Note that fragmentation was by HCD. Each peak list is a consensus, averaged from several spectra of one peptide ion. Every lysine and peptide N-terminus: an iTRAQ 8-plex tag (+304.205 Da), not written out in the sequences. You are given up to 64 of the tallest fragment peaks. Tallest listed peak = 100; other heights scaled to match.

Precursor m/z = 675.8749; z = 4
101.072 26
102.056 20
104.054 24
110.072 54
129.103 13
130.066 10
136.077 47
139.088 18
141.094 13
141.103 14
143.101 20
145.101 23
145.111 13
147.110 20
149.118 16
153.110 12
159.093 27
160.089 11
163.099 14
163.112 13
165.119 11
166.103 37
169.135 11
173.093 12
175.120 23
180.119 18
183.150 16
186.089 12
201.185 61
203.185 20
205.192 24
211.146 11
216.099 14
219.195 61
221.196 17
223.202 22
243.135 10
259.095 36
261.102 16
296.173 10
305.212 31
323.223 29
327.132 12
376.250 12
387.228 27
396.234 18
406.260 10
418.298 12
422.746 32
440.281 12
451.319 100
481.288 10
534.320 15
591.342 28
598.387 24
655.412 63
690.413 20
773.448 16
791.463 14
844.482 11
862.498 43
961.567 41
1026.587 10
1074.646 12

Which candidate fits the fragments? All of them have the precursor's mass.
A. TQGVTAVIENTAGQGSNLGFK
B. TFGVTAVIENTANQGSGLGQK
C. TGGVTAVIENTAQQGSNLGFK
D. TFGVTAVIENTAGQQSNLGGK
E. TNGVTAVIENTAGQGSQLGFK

A - TQGVTAVIENTAGQGSNLGFK.

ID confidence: 99%
Ions assigned:
y1 451.319
y3 655.412
b6 862.498
b7 961.567
whole tag 305.212
b3 591.342
immonium Q 101.072
y2 598.387
b4 690.413
immonium E 102.056
b5-H2O 773.448
b2 534.320
b5 791.463
b8 1074.646
b6-H2O 844.482
b1 406.260
y7 1026.587